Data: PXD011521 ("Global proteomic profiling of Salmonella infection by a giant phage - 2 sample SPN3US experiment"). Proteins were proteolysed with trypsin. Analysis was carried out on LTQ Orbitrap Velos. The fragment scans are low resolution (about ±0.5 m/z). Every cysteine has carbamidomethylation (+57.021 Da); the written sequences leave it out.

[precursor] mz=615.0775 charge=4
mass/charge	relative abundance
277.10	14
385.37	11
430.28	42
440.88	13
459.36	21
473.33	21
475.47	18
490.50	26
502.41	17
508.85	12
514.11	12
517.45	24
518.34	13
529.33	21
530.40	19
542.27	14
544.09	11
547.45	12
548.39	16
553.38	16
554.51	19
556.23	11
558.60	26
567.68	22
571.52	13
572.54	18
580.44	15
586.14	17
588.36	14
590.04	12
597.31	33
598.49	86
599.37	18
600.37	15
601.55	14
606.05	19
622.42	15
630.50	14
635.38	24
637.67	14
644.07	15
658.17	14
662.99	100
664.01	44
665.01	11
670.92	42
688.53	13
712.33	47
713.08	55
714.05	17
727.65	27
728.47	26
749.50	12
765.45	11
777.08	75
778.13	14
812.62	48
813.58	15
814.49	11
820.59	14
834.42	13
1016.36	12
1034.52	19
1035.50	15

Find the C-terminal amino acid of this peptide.
Arginine [R].

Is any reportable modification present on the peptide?
No, nothing to report.

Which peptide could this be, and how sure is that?
* LYSIASAQAEVESEVHITVGVVR | confident

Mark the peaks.
277.10 [b2], 430.28 [y4], 459.36 [b4-H2O], 490.50 [y9^2], 529.33 [y5], 548.39 [b5], 598.49 [y11^2], 630.50 [y6], 635.38 [b6], 662.99 [y12^2], 712.33 [y13^2], 777.08 [y14^2], 812.62 [y15^2], 834.42 [b8], 1034.52 [b10], 1035.50 [b10+i]

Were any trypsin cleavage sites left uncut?
Missed cleavages: none.